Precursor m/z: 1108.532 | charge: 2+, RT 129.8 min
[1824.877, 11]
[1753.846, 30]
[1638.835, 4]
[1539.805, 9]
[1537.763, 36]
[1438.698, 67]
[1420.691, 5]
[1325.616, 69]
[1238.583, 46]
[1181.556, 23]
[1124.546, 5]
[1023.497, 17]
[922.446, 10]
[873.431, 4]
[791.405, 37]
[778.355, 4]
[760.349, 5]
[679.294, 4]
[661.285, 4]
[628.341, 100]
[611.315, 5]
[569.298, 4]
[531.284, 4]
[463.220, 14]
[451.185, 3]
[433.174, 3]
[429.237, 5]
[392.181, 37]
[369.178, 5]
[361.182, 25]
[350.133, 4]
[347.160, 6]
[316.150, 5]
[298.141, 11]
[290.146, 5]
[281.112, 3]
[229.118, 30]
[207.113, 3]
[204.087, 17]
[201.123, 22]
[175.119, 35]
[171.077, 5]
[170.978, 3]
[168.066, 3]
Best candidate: DLYAN[Deamidated]TVLSGGTTMYPGIADR
Posterior probability: 0.50
Other candidates: DLYAN[Deamidated]TVLSGGTTMYPGLADR - 0.50
The sequence fits with Ile and with Leu.
Peaks accounted for (best match):
175.119,y1
201.123,a2
229.118,b2
290.146,y2
298.141,internal-N[Deamidated]TV-H2O
316.150,internal-N[Deamidated]TV
350.133,internal-YAN[Deamidated]
361.182,y3
392.181,b3
429.237,internal-N[Deamidated]TVL
451.185,internal-YAN[Deamidated]T
463.220,b4
531.284,y5
611.315,y6-NH3
628.341,y6
661.285,b6-H2O
679.294,b6
760.349,b7-H2O
778.355,b7
791.405,y7
873.431,b8-H2O
922.446,y8
1023.497,y9
1124.546,y10
1181.556,y11
1238.583,y12
1325.616,y13
1420.691,y14-H2O
1438.698,y14
1537.763,y15
1753.846,y17
1824.877,y18

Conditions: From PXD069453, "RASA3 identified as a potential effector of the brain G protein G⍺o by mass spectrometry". Origin (species): Mus musculus. Sample details: material: whole brain lysate immunoprecipitate; treatment: anti-Gαo IP, GTPγS; dose: 100 µM nucleotide; extract: gel plug in-gel tryptic digest. enzyme=trypsin. Spectra from Q Exactive Plus.